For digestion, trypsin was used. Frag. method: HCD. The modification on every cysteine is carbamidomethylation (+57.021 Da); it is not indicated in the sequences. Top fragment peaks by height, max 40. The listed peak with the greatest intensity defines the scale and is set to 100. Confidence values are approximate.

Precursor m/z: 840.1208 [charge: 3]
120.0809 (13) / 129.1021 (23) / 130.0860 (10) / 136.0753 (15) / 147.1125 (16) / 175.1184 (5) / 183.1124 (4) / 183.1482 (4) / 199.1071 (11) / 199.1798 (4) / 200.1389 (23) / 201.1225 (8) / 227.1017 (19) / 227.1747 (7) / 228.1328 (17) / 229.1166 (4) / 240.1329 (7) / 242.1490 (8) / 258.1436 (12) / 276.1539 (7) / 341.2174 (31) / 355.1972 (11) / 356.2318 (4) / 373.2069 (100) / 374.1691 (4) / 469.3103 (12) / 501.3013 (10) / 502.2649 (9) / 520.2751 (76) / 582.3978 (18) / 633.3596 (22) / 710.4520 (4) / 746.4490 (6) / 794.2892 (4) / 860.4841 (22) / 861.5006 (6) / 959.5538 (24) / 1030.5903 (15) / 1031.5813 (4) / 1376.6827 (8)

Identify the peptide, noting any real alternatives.
KNLLLQYNSGEDLAVNIIFPEK 0.99

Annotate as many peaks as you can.
- immonium F, 120.0809
- y1-H2O, 129.1021
- y1-NH3, 130.0860
- immonium Y, 136.0753
- y1, 147.1125
- internal PE-CO, 199.1071
- internal LL-CO, 199.1798
- internal NL-CO, 200.1389
- internal DL-CO, 201.1225
- internal PE, 227.1017
- internal LL, 227.1747
- internal NL, 228.1328
- internal DL, 229.1166
- internal LQ, 242.1490
- y2-H2O, 258.1436
- y2, 276.1539
- internal NLL, 341.2174
- y3-H2O, 355.1972
- b3, 356.2318
- y3, 373.2069
- internal FPE, 374.1691
- b4, 469.3103
- y4-H2O, 502.2649
- y4, 520.2751
- b5, 582.3978
- y5, 633.3596
- b6, 710.4520
- y6, 746.4490
- y7, 860.4841
- y8, 959.5538
- y9, 1030.5903

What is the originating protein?
Protein delta homolog 1 (DLK1, P80370), residues 347 to 368.

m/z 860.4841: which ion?
The ion at m/z 860.4841 is y7, corresponding to the last 7 residues (NIIFPEK), charge 1+.